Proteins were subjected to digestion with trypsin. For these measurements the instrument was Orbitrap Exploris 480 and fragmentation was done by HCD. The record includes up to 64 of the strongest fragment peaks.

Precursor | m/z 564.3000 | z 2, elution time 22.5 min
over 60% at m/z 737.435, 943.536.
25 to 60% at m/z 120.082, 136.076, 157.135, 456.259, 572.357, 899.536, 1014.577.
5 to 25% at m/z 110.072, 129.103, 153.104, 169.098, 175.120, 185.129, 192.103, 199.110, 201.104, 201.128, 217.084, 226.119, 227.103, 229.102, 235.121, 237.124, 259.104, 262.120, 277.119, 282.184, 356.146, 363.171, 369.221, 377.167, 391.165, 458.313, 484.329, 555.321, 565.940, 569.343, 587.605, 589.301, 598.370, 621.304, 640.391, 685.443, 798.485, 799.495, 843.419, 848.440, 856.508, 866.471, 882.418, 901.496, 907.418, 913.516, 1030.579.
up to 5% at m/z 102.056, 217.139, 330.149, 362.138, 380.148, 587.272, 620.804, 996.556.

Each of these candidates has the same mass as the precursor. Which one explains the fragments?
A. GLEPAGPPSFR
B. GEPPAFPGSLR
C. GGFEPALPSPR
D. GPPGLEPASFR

The answer is C, GGFEPALPSPR. Match counts for b and y ions: 1 for A, 1 for B, 8 for C and 1 for D.

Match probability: 99%
Peak annotations:
mz,ion
737.435,y7
120.082,immonium F
456.259,y4
262.120,b3
369.221,y7++
175.120,y1
363.171,a4
391.165,b4
866.471,y8
569.343,y5
282.184,internal PAL
102.056,immonium E